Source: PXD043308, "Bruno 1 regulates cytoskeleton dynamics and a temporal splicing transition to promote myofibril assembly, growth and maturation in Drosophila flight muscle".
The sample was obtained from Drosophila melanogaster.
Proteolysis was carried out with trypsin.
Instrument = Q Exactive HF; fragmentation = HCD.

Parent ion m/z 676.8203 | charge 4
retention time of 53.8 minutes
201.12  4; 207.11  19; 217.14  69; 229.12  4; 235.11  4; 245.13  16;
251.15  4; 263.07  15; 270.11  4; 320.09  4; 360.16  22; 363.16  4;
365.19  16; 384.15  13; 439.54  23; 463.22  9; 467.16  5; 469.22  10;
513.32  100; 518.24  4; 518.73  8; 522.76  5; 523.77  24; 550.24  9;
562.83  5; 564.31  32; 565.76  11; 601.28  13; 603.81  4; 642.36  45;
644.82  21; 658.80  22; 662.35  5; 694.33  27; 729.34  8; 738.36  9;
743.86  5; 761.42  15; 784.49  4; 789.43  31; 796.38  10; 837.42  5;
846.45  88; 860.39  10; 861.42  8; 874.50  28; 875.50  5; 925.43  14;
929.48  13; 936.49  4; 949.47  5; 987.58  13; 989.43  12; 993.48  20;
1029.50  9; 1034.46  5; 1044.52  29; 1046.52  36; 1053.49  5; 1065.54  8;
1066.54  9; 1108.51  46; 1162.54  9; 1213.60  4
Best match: C(+57.02)TYLVLDEADRM(+15.99)LDM(+15.99)GFEPQIR
Reliability: fairly high
Other contenders: none in contention
PTMs: carbamidomethylation on C1, oxidation on M12 and oxidation on M15
Elemental formula: C115H182N30O39S3
Theoretical neutral mass: 2703.2343 Da
Mass error: +6.6 ppm
Explained intensity: 36%
Bonds covered: 6 of 21
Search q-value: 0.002
Order not shown by the fragments: C1-L13, P19-R22
Assigned peaks: 513.32 -> y4; 642.36 -> y5; 789.43 -> y6; 846.45 -> y7; 993.48 -> y8; 1108.51 -> y9; 929.48 -> y8-CH4SO; 1044.52 -> y9-CH4SO; 320.09 -> int DM(+15.99)G; 467.16 -> int DM(+15.99)GF